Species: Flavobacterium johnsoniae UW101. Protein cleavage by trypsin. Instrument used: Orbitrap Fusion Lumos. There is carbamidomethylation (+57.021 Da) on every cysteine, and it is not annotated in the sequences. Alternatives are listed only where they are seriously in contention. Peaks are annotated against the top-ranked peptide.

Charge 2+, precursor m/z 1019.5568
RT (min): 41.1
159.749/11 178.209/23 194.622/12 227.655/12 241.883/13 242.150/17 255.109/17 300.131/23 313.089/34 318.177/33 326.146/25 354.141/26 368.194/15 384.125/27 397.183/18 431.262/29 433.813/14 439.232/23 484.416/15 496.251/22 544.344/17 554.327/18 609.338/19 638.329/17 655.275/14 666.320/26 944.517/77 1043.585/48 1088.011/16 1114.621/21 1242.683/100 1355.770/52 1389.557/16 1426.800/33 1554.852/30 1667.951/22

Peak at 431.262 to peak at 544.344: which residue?
A difference of 113.082 is observed; it matches leucine or isoleucine (L/I), residue mass 113.084.

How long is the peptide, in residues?
25 residues long.

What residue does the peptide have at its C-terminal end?
That is lysine (K).

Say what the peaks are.
318.177: y(3) +GNK, 431.262: y(4) +I, 544.344: y(5) +L, 944.517: y(11), 1043.585: y(12) +V, 1114.621: y(13) +A, 1242.683: y(15) +GA, 1355.770: y(16) +I, 1426.800: y(17) +A, 1554.852: y(19) +GA, 1667.951: y(20) +L, 300.131: b(4), 354.141: b(5)-NH3, 666.320: b(9)-NH3, 242.150: internal ALG

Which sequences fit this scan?
GGNAALGAAIGAAVGGGTGALIGNK
Probability: 0.99

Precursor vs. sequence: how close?
Theory gives m/z 1019.5556; the error is then +1.2 ppm.

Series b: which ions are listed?
b4.

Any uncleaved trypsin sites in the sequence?
Zero.

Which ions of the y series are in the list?
y3, y4, y5, y11, y12, y13, y15, y16, y17, y19 and y20.